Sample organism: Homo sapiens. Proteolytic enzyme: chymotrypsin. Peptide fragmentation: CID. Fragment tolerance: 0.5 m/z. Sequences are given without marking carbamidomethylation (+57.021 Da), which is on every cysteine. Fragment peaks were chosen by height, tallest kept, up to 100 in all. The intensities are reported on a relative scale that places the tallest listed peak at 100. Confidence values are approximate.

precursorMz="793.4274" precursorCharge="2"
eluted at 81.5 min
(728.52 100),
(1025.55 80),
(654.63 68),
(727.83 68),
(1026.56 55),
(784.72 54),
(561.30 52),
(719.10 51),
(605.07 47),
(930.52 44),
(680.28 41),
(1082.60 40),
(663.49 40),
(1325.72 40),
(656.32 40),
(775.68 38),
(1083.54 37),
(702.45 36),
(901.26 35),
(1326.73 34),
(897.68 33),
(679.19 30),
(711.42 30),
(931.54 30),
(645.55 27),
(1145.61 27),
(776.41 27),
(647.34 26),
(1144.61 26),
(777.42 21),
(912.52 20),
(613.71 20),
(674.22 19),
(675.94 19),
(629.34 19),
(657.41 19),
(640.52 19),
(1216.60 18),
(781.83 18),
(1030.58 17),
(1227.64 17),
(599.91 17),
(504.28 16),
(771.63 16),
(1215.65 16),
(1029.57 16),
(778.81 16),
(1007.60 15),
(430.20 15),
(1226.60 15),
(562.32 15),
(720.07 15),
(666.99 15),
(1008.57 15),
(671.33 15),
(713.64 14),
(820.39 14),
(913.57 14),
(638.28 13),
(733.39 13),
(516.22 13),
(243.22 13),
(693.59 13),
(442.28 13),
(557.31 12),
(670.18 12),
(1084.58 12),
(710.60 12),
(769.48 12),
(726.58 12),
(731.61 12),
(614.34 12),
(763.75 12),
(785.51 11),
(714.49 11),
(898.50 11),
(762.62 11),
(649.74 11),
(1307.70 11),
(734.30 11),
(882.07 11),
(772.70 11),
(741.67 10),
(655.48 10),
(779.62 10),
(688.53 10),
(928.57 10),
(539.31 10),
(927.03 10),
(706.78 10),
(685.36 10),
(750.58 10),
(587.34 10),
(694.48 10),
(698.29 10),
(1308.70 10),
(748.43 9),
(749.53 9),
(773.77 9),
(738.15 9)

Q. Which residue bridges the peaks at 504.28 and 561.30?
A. The gap equals 57.02 and corresponds to glycine (G), which has a residue mass of 57.02.

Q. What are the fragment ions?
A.
y5	504.28
y6 +G	561.30
y9 +KQL	930.52
y10 +V	1029.57
y11 +D	1144.61
y12 +A	1215.65
b5	442.28
b6 +D	557.31
b7 +V	656.32
b9 +KQ	912.52
b10 +L	1025.55
b11 +G	1082.60
b13 +GS	1226.60
b14 +V	1325.72
b14++	663.49
b6-H2O	539.31
b7-H2O	638.28
b10-H2O	1007.60
b14-H2O	1307.70
precursor-H2O++	784.72
y6 iso1	562.32
b7 iso1	657.41
b9 iso1	913.57
y9 iso1	931.54
b10 iso1	1026.56
b14 iso1	1326.73

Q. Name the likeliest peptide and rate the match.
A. EVAAADVKQLGGSVEL
Confidence in the match: 99%
Alternatives: none found

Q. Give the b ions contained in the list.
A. b5, b6, b7, b9, b10, b11, b13 and b14.

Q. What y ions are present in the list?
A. y5, y6, y9, y10, y11 and y12.

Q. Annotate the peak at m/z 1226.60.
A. The ion observed at m/z 1226.60 is b13. It represents the first 13 residues (EVAAADVKQLGGS), charge 1+.